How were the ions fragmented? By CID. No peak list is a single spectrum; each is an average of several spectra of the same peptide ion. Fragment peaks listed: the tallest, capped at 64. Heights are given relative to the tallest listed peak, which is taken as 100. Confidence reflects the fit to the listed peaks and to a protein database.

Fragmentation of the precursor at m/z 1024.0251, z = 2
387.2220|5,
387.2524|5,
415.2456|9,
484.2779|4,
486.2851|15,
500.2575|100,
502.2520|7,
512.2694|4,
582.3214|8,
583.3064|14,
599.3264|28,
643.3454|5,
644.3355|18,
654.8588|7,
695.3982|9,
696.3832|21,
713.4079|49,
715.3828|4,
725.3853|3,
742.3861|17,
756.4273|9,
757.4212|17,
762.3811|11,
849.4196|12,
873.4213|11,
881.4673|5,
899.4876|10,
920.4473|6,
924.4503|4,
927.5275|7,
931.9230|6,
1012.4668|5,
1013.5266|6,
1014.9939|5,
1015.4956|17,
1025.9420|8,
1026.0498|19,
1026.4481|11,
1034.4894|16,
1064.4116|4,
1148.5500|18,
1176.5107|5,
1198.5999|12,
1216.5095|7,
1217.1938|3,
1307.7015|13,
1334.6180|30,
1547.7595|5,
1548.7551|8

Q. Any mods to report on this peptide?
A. No, there is none to report.

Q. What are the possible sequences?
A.
- VTTLANIWNNASYVPMPR (0.99)

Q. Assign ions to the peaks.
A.
m/z 500.2575: y4
m/z 599.3264: y5
m/z 762.3811: y6
m/z 849.4196: y7
m/z 920.4473: y8
m/z 1034.4894: y9
m/z 1148.5500: y10
m/z 1334.6180: y11
m/z 873.4213: y15++
m/z 415.2456: b4
m/z 486.2851: b5
m/z 713.4079: b7
m/z 899.4876: b8
m/z 1013.5266: b9
m/z 1198.5999: b11
m/z 1547.7595: b14
m/z 582.3214: b6-H2O
m/z 583.3064: b6-NH3
m/z 695.3982: b7-H2O
m/z 696.3832: b7-NH3
m/z 881.4673: b8-H2O
m/z 387.2524: a4
m/z 1014.9939: p-H2O++
m/z 1015.4956: p-NH3++
m/z 387.2220: int. TTLA
m/z 1548.7551: b14 isotope

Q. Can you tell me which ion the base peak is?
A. The ion observed at m/z 500.2575 is y4. It represents the last 4 residues (PMPR), charge 1+.

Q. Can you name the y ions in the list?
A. y4, y5, y6, y7, y8, y9, y10, y11 and y15.

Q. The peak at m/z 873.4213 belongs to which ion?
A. m/z 873.4213 represents y15++, namely the last 15 residues (LANIWNNASYVPMPR), charge 2+.

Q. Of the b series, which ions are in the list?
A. b4, b5, b7, b8, b9, b11 and b14.